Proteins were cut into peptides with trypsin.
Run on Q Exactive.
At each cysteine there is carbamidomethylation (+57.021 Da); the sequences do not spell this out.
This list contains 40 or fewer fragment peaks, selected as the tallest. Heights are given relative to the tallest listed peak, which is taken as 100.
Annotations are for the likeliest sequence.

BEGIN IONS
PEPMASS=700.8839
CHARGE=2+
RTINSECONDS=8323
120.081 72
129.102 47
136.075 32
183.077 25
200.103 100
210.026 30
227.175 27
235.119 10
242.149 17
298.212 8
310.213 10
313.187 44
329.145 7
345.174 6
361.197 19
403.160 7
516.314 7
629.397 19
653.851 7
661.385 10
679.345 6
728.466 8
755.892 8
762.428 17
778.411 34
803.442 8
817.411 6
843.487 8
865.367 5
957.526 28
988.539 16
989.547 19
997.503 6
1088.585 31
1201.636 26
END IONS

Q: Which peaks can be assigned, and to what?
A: 516.314 y5; 629.397 y6; 728.466 y7; 843.487 y8; 1088.585 y10; 200.103 b2; 313.187 b3; 129.102 y1-H2O; 183.077 b2-NH3; 329.145 internal-NDV

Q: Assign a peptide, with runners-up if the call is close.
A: AQLMNDVLNALAK, probability 99%

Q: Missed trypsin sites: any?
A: Missed cleavages: none.